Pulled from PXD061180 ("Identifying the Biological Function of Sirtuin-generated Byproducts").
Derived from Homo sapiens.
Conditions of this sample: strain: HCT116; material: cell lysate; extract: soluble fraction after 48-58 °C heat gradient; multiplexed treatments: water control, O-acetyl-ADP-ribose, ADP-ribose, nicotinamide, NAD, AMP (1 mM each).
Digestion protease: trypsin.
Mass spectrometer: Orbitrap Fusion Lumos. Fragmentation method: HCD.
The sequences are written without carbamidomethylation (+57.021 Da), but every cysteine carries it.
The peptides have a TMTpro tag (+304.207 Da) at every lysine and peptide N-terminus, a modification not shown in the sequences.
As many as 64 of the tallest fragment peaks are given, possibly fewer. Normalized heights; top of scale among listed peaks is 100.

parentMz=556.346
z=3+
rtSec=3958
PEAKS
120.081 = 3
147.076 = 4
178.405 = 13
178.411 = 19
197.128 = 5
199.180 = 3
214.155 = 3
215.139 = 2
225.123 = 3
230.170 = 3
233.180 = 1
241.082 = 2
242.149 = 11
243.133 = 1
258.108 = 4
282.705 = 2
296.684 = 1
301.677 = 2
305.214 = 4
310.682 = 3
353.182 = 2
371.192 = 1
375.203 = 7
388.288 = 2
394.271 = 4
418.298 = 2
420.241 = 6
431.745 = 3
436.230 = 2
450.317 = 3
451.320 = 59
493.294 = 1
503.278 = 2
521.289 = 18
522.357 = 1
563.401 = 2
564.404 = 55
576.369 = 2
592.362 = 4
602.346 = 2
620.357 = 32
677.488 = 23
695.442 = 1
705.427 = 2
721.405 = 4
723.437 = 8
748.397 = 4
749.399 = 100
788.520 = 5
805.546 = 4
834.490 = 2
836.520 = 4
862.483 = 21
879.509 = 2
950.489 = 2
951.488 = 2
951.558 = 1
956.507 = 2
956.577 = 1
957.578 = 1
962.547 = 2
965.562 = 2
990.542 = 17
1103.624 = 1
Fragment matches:
451.320,y1 +K
564.404,y2 +L
282.705,y2++
677.488,y3 +L
805.546,y4 +Q
420.241,b1 +D
521.289,b2 +T
620.357,b3 +V
749.399,b4 +E
862.483,b5 +L
990.542,b6 +Q
1103.624,b7 +L
788.520,y4-NH3
503.278,b2-H2O
602.346,b3-H2O
493.294,a2
592.362,a3
721.405,a4
834.490,a5
962.547,a6
214.155,internal LQ-CO
215.139,internal EL-CO
225.123,internal EL-H2O
242.149,internal LQ
243.133,internal EL
353.182,internal ELQ-H2O
371.192,internal ELQ
305.214,tag ion
Peptide call: DTVELQLLK (confidence 99%)
Modifications: only the fixed ones
Chemical formula: C63[13C]14H133N13[15N]4O22
Theoretical neutral mass: 1666.0162 Da
Protein: Pseudouridylate synthase TRUB2, mitochondrial (TRUB2, O95900)
Protein's organism: Homo sapiens
Precursor neutral mass: 1666.016 Da
Order taken from the database: none